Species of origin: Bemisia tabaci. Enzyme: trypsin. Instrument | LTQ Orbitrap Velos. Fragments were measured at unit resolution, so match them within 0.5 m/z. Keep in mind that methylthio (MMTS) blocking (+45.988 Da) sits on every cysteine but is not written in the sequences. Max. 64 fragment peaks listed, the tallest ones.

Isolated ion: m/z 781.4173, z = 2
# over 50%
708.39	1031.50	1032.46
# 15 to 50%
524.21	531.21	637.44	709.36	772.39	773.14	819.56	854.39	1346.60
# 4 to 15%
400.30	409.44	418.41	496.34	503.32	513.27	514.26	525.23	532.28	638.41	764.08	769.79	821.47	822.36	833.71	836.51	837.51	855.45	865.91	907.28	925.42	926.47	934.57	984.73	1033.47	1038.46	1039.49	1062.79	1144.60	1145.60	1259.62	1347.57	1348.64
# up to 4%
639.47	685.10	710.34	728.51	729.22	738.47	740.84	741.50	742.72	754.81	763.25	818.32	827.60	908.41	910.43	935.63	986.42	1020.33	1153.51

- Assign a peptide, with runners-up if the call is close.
  SQSDLPLIAIDSFR (99%)

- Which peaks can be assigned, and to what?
  - 513.27: b5-H2O
- 524.21: y4
- 525.23: y4 isotope
- 531.21: b5
- 532.28: b5 isotope
- 637.44: y5
- 638.41: y5 isotope
- 708.39: y6
- 709.36: y6 isotope
- 772.39: precursor-H2O²⁺
- 821.47: y7
- 822.36: y7 isotope
- 836.51: b8-H2O
- 854.39: b8
- 855.45: b8 isotope
- 925.42: b9
- 926.47: b9 isotope
- 934.57: y8
- 935.63: y8 isotope
- 1031.50: y9
- 1032.46: y9 isotope
- 1038.46: b10
- 1039.49: b10 isotope
- 1144.60: y10
- 1145.60: y10 isotope
- 1153.51: b11
- 1259.62: y11
- 1346.60: y12
- 1347.57: y12 isotope